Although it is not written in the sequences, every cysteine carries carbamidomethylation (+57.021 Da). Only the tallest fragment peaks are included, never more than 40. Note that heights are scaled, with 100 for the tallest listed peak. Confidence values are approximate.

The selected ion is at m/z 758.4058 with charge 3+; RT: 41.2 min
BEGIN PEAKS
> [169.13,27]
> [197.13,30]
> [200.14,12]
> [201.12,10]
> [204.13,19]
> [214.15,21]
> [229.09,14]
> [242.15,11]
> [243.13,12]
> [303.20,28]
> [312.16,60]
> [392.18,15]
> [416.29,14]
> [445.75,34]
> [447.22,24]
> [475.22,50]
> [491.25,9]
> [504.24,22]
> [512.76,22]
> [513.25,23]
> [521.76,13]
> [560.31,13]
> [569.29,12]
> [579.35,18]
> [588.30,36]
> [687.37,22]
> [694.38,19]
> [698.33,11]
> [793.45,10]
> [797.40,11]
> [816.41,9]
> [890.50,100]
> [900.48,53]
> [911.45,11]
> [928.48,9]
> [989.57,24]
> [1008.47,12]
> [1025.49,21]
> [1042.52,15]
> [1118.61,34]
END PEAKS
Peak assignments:
y2 +GK: 204.13
y3 +V: 303.20
y4 +I: 416.29
y5 +Y: 579.35
y6 +D: 694.38
y7 +V: 793.45
y8 +P: 890.50
y8++: 445.75
y9 +V: 989.57
y10 +E: 1118.61
b2 +QL: 242.15
b8: 928.48
b9 +N: 1042.52
b9++: 521.76
b5-NH3: 569.29
b6-NH3: 698.33
b7-NH3: 797.40
b8-NH3: 911.45
b9-NH3: 1025.49
b9-H2O++: 512.76
b9-NH3++: 513.25
a2: 214.15
a8: 900.48
internal VP-CO: 169.13
internal VP: 197.13
internal NN: 229.09
internal IE: 243.13
internal PVD: 312.16
internal DYI: 392.18
internal PVDY: 475.22
internal VDYI: 491.25
internal PVDYI: 588.30
internal PVDYIV: 687.37
Interpretation: QLTKDEVNNIEVPVDYIVGK (prob. 99%)
PTMs: none | Mass error: +0.2 ppm | Source protein: DNA-directed RNA polymerase subunit beta (rpoB, B6ENR3) | Protein's organism: Aliivibrio salmonicida | Precursor neutral mass: 2272.196 Da | Residues the ladder does not order: Q1-L2, T3-N8, G19-K20

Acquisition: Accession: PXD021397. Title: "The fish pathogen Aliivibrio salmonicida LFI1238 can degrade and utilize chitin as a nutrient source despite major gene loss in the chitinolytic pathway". The sample comes from Aliivibrio salmonicida LFI1238. Sample details: strain: LFI1238; medium: minimal medium with 1% beta-chitin as sole carbon source; time: mid-exponential phase. Digestion: trypsin. Spectra from Q Exactive, fragmentation method HCD.